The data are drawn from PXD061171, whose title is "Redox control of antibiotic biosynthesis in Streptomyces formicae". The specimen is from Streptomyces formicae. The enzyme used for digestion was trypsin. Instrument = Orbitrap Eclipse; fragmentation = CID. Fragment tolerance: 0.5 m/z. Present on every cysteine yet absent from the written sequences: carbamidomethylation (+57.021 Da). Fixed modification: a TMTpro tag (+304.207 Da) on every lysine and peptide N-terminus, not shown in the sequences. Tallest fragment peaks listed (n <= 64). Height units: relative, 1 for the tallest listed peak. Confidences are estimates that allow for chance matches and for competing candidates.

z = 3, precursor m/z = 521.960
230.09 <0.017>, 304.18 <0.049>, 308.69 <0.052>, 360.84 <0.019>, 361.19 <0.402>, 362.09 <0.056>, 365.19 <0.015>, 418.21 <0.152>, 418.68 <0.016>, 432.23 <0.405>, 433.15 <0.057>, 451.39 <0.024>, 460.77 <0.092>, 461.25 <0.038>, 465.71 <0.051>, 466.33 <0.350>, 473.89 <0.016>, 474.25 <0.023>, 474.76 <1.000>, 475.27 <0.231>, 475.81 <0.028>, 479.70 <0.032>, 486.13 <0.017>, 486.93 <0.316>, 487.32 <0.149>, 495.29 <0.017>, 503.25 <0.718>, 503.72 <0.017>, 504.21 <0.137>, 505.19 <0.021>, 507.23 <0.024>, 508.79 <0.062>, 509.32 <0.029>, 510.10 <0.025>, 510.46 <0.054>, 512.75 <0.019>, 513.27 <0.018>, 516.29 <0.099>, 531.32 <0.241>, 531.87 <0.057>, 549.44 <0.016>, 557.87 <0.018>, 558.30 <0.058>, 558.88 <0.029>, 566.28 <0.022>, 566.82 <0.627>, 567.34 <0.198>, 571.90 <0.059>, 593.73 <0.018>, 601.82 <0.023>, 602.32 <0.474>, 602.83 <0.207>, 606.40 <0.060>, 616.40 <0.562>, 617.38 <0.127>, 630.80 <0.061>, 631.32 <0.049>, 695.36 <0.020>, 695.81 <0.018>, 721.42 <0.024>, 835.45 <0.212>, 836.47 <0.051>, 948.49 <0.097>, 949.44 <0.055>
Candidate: TTVDNLLAAGER 99%
Modified residues: only the fixed ones; Explained intensity: 68%; Cleavages seen: 10 of 11; Source protein: Putative secreted protein (KY5_0672, A0A291Q1S5); Taxon: Streptomyces formicae
Ions assigned: 304.18 [y2] | 361.19 [y3] | 432.23 [y4] | 503.25 [y5] | 616.40 [y6] | 308.69 [y6^2+] | 479.70 [y9^2+] | 507.23 [b2] | 606.40 [b3] | 721.42 [b4] | 835.45 [b5] | 418.21 [b5^2+] | 948.49 [b6] | 474.76 [b6^2+] | 531.32 [b7^2+] | 566.82 [b8^2+] | 602.32 [b9^2+] | 695.36 [b11^2+] | 516.29 [precursor-18^3+] | 362.09 [y3 13C] | 433.15 [y4 13C] | 617.38 [y6 13C] | 836.47 [b5 13C] | 949.44 [b6 13C]